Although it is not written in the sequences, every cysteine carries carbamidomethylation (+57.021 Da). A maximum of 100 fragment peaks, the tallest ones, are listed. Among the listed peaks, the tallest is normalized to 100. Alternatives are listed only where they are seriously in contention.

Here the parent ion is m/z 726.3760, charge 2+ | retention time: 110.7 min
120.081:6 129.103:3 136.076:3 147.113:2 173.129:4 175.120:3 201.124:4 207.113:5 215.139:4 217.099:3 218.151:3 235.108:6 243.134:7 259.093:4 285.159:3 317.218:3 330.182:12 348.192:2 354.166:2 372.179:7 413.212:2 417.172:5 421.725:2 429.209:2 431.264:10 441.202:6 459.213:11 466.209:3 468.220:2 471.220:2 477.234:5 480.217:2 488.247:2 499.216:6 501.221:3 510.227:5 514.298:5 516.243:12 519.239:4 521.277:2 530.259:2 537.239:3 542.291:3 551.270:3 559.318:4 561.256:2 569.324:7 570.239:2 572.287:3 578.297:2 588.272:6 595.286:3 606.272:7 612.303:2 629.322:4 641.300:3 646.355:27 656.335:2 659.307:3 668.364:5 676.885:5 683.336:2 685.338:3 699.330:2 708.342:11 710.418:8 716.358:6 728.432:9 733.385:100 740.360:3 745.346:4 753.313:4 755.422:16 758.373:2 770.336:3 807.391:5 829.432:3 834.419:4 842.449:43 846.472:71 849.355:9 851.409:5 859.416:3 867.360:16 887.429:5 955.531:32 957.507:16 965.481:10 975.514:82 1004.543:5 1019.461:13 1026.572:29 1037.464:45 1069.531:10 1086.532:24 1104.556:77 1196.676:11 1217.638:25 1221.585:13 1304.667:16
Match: FSLEEISSQNVAK
Confidence in the match: 99%
Modified residues: none | Molecular formula: C63H102N16O23 | Calculated monoisotopic mass: 1450.7304 Da | Precursor mass error: +4.9 ppm | Intensity explained: 57% | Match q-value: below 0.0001 | Protein match: Cell cycle regulator protein (BN1205_052170, B9PYL7) | Stretches of unproven order: none
Matched peaks: 120.08 imm. F, 129.10 y1-H2O, 147.11 y1, 201.12 y2-NH3, 207.11 a2, 215.14 int LE-CO, 217.10 b2-H2O, 218.15 y2, 235.11 b2, 243.13 int LE, 259.09 int EE, 317.22 y3, 330.18 b3-H2O, 348.19 b3, 354.17 int LEE-H2O, 372.18 int LEE, 413.21 int QNVA, 417.17 int SSQN, 429.21 int SQNV, 431.26 y4, 459.21 int SLEE, 477.23 b4, 542.29 y5-NH3, 559.32 y5, 588.27 b5-H2O, 606.27 b5, 629.32 y6-NH3, 646.36 y6, 716.36 y7-NH3, 733.39 y7, 829.43 y8-NH3, 846.47 y8, 957.51 y9-H2O, 975.51 y9, 1086.53 y10-H2O, 1104.56 y10, 1217.64 y11, 1304.67 y12
Apparently also in the isolation window: EAAGHASENLGLALSSVHSAVR [z=3] - 175.12 y1, 466.21 b5, 537.24 b6, 753.31 b8, 755.42 y7, 842.45 y8, 867.36 b9, 955.53 y9, 1026.57 y10, 1037.46 b11, 1196.68 y12, 1221.59 b13

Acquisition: Species in the dataset: Homo sapiens and Toxoplasma gondii RH. Sample conditions: strain: RH AP2XII-1 mAID / AP2XI-2 mAID; material: infected human foreskin fibroblast cells; genotype: AP2XII-1 and AP2XI-2 conditional double knockdown (auxin-inducible degron); treatment: indole-3-acetic acid (AP2 depletion); time: 48 h; medium: DMEM with 10% fetal bovine serum. The digesting enzyme was trypsin. Measurements were performed with Q Exactive HF as the instrument.